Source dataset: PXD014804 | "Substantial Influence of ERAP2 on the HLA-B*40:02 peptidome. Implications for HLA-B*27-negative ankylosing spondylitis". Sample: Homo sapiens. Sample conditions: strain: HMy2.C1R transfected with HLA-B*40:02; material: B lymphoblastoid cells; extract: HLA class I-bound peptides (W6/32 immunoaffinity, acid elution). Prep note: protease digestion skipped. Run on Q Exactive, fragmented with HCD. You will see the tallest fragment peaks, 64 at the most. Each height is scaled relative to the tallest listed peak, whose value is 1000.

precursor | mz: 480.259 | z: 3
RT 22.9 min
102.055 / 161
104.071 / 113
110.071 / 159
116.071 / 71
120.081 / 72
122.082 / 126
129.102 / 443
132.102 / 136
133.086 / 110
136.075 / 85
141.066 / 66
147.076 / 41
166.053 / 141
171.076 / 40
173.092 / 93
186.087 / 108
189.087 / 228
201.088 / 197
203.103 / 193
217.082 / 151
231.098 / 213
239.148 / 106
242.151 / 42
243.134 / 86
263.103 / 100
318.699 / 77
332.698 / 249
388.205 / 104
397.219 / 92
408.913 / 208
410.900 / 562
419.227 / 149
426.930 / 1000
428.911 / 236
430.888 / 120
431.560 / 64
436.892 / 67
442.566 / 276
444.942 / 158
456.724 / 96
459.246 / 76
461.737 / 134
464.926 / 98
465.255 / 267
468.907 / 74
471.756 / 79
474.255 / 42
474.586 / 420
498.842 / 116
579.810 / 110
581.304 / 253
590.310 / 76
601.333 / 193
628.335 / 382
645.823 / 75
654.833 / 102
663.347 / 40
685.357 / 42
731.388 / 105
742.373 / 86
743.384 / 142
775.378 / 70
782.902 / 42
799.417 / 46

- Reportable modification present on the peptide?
  Nope.

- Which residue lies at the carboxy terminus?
  Leucine or isoleucine, i.e. L/I.

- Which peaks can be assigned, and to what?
  102.055 is immonium E, 110.071 is immonium H, 132.102 is y1, 242.151 is y2-18, 243.134 is y2-17, 332.698 is b5^2+, 397.219 is b6^2+, 456.724 is y7^2+, 461.737 is b7^2+, 474.255 is p-18^3+, 474.586 is p-17^3+, 581.304 is b9-18^2+, 590.310 is b9^2+, 628.335 is y5-18, 645.823 is b10-17^2+, 775.378 is y6

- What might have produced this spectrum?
  REKIHEEKEQL
ID confidence: 99%

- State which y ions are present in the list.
  y1, y6 and y7.

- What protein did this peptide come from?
  Optineurin (OPTN, Q96CV9), residues 482 to 492.

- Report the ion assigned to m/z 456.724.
  The identity of the m/z 456.724 peak is y7^2+: the last 7 residues (HEEKEQL), charge 2+.